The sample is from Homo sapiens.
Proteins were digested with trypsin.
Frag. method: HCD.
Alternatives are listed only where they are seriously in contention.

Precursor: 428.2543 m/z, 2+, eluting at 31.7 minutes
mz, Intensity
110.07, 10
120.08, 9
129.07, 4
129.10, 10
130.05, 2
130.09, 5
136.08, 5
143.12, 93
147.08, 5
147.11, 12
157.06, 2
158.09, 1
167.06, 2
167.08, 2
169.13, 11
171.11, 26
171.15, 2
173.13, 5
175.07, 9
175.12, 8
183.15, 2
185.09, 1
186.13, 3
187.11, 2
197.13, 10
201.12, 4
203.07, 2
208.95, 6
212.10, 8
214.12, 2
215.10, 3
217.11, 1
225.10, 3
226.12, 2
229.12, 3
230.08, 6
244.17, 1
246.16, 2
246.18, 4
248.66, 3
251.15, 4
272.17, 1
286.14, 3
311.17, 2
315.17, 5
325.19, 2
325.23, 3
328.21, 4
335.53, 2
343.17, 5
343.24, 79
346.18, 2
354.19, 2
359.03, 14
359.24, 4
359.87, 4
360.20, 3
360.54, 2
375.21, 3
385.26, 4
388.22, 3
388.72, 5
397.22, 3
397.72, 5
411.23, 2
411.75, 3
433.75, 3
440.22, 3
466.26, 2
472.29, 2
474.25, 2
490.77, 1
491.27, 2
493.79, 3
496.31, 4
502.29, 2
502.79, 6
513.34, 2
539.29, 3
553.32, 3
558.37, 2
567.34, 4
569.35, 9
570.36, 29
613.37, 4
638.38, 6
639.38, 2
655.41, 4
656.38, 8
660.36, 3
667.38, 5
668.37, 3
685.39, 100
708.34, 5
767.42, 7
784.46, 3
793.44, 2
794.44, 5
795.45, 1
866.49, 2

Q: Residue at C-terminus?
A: Residue: lysine (K).

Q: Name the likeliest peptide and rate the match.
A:
1. AVDGGIPVK	0.99

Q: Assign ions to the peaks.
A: y1-H2O (129.10) | y1-NH3 (130.09) | a2 (143.12) | y1 (147.11) | int(PV-CO) (169.13) | b2 (171.11) | int(VD-CO) (187.11) | int(PV) (197.13) | int(VD) (215.10) | int(DGG) (230.08) | y2 (246.18) | b3 (286.14) | a4 (315.17) | int(GGIP) (325.19) | y3-H2O (325.23) | b4 (343.17) | y3 (343.24) | y5 (513.34) | y6 (570.36) | y7-H2O (667.38) | y7-NH3 (668.37) | y7 (685.39) | y8 (784.46)